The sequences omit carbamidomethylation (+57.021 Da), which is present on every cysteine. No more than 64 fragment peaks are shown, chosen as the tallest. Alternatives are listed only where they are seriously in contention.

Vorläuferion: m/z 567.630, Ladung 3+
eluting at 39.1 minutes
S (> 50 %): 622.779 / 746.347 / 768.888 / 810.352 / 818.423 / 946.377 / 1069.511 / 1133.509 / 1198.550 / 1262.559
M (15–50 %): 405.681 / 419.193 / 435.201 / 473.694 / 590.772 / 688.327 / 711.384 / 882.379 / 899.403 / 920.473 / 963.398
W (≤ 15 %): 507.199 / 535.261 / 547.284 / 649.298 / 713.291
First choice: ILVIEGLH[Oxidation]PM[Oxidation]FDER (0.85) / something else (0.15)
Chemical formula: C76H121N19O23S
Calculated mass: 1699.8603 Da
From protein: Phosphoribulokinase, chloroplastic (At1g32060, P25697)
Residues: 166-179
Species: Arabidopsis thaliana
Order taken from the database: I1-V3, G6-L7, M10-F11, D12-R14
Labelled peaks:
- y(3)+, 419.193
- y(5)+, 713.291
- y(6)+, 810.352
- y(6)++, 405.681
- y(7)+, 963.398
- y(9)+, 1133.509
- y(10)+, 1262.559
- y(11)++, 688.327
- y(5)-CH4SO+, 649.298
- y(7)-CH4SO+, 899.403
- y(7)-NH3+, 946.377
- y(7)-NH3++, 473.694
- y(9)-CH4SO+, 1069.511
- y(10)-H2O++, 622.779
- int PM[Oxidation]FD, 507.199

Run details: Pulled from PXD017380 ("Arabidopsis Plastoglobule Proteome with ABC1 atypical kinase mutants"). Biological source: Arabidopsis thaliana. Thylakoids pelleted from leaf homogenate; plastoglobules released by sonication and floated on sucrose, lyophilized; SDS-PAGE, lanes cut into 7 or 9 slices, in-gel trypsin digestion; label-free nano-LC-MS/MS on Q Exactive. Recorded for this sample: strain: Col-0; time: 2.5 weeks growth; medium: soil, 16 hour photoperiod. The protease here was trypsin. Source instrument: Q Exactive.